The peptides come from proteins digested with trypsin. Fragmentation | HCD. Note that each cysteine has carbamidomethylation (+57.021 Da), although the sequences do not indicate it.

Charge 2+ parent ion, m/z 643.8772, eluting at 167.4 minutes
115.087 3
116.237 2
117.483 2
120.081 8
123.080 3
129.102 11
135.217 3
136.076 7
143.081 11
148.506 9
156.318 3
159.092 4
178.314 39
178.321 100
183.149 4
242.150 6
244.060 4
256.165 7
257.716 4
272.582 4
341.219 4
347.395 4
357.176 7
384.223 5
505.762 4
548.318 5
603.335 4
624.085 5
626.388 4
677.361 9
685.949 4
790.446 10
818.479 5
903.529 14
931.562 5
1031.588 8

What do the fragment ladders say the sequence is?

The precursor is at m/z 643.8772, its charge is 2+, and its neutral mass is 1285.740 Da.

Here is the y series, read from the C-terminus and starting from water plus a proton (19.018):
y 548.318: +529.300 = a gap, not read here
y 677.361: +129.043 = E
y 790.446: +113.085 = L/I
y 903.529: +113.083 = L/I
y 1031.588: +128.059 = Q
Step from the last y ion to MH+: 255.16 = possibly R + V (order not shown)

b series, read from the N-terminus, beginning at a proton (1.007):
b 143.081: +142.074 = tentatively A + A
b 256.165: +113.084 = L/I
b 384.223: +128.058 = Q

What the steps support is [gap 142.074]LQLLE[gap 529.300]; they leave the rest open. L is written for L/I.

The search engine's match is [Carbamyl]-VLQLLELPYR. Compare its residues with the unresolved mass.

142.074 Da is [Carbamyl]-V, whose residues add up to 142.074.
529.300 Da is LPYR, whose residues add up to 529.301.
The whole peptide comes to 1285.739 Da, against 1285.740 measured.

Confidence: 90%
Peak identities: 115.087 = a1 | 136.076 = Imm-Y | 143.081 = b1 | 256.165 = b2 | 384.223 = b3 | 548.318 = y4 | 677.361 = y5 | 790.446 = y6 | 903.529 = y7 | 931.562 = b8-H2O | 1031.588 = y8